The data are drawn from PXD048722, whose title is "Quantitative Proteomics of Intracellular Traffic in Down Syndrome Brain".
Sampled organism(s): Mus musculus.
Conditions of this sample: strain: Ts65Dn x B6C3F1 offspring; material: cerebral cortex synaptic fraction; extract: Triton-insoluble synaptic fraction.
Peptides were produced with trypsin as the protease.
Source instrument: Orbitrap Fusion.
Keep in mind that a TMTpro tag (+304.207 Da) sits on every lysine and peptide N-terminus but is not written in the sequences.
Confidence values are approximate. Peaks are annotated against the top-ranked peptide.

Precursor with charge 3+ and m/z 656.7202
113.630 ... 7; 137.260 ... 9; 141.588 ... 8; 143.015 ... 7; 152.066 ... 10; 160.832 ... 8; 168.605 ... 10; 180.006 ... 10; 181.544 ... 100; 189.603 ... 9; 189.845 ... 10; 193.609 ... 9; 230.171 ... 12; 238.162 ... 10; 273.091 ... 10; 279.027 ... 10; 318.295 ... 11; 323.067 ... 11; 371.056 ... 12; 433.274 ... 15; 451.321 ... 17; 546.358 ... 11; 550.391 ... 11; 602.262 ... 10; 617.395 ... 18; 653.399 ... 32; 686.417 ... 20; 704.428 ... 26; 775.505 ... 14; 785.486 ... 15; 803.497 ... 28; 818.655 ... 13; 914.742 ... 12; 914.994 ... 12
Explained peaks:
* 451.321 = y1 +K
* 550.391 = y2 +V
* 653.399 = y3 +C
* 433.274 = b1 +Q
* 546.358 = b2 +L
* 617.395 = b3 +A
* 704.428 = b4 +S
* 803.497 = b5 +V
* 686.417 = b4-H2O
* 785.486 = b5-H2O
* 775.505 = a5
Ranking: {"QLASVPSSQLCVK": "99%"}
Modified residues: only the fixed ones; Theoretical neutral mass: 1967.1371 Da; Matched intensity: 39%; Taxon: Mus musculus; Observed mass: 1967.139 Da